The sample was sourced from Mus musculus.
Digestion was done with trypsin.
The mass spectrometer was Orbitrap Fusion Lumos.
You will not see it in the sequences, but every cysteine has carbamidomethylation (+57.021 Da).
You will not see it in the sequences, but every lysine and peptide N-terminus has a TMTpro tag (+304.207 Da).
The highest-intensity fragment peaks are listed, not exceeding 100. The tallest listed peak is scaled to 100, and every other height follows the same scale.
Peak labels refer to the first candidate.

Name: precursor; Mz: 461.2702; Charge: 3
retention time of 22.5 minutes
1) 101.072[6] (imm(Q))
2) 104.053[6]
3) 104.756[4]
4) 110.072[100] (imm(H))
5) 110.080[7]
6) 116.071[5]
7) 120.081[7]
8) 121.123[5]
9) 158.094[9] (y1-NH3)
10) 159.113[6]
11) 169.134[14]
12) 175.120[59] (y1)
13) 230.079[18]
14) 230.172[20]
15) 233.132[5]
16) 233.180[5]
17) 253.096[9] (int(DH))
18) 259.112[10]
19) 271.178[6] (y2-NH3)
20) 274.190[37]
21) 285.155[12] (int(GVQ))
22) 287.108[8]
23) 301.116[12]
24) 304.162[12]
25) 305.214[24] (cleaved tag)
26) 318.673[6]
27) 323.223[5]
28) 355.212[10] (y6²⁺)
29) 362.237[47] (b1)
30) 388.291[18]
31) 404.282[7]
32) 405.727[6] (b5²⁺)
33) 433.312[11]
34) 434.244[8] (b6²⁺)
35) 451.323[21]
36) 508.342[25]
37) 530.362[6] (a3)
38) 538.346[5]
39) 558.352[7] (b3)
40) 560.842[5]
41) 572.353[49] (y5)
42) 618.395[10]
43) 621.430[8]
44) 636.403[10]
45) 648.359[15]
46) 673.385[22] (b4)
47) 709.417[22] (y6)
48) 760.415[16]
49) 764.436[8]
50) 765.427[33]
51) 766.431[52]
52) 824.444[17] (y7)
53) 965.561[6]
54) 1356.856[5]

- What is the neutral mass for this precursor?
  The m/z less the proton mass (1.00728), all multiplied by 3, is 1380.789 Da.

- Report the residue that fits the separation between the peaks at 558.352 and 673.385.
  The interval measures 115.033 and matches aspartate (D), residue mass 115.027.

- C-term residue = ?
  It is arginine (R).

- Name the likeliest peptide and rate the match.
  GPVDHGVQIR - near certain, 99%

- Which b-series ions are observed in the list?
  b1, b3, b4, b5 and b6.